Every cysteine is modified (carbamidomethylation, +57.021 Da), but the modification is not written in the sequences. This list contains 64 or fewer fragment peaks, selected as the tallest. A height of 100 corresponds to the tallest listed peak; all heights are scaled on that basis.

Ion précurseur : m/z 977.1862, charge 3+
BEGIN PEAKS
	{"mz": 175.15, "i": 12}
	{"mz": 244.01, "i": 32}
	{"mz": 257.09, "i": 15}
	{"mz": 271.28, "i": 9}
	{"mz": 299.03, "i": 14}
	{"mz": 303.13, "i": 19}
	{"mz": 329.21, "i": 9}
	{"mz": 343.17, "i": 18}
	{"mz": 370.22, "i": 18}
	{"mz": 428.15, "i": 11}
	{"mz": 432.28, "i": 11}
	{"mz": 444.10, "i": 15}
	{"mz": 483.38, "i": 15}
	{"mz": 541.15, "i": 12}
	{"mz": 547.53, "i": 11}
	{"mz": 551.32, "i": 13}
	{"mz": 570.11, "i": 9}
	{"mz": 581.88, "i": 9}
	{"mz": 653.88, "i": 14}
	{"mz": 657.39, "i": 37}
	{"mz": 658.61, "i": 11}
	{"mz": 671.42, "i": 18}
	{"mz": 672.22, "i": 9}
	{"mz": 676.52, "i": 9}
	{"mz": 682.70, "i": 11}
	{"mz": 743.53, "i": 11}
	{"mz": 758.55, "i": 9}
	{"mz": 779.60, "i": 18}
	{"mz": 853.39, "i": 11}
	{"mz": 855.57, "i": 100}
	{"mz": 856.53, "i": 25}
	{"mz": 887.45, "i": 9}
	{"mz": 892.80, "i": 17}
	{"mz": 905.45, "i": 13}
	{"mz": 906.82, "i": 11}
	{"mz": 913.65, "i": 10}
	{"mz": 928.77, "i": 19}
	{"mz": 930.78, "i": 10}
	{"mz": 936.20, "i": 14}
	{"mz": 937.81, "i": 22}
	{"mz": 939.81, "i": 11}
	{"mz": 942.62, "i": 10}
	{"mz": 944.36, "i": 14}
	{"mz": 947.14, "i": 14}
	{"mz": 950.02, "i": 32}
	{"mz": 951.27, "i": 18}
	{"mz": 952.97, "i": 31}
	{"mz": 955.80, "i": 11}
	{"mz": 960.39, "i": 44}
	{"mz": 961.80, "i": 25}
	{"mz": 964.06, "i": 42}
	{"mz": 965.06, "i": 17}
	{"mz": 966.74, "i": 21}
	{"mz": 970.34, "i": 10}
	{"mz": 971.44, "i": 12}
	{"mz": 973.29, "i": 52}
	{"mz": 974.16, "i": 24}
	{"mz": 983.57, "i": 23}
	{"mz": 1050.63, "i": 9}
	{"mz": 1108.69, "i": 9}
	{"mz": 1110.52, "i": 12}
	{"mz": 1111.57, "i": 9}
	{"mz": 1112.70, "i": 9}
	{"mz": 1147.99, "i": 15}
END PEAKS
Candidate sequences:
  DQVTNLEQPILVVAQAVQQPTPQEQR: 0.99
Modified residues: none
Chemical formula: C126H209N37O43
Error: +2.1 ppm
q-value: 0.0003
Precursor neutral mass: 2928.537 Da
Residues whose order the peaks leave open: D1-Q2, N5-L6, E7-P9, I10-Q18, P22-Q23
Ion assignments: 175.15 y(1), 244.01 b(2), 303.13 y(2), 343.17 b(3), 432.28 y(3), 444.10 b(4), 657.39 y(5), 671.42 b(6), 672.22 b(6)+i, 758.55 y(6), 855.57 y(7), 856.53 y(7)+i, 952.97 y(17)²⁺, 971.44 prec-H2O³⁺, 983.57 y(8)

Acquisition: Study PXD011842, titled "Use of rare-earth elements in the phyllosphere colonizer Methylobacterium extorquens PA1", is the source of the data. The sample is from Methylorubrum extorquens PA1. Conditions of this sample: strain: PA1; material: bacterial cells; setting: in planta (Arabidopsis thaliana phyllosphere). The sample was digested using trypsin. Spectra from Orbitrap Fusion, fragmentation method HCD. The fragment scans are low resolution (about ±0.5 m/z).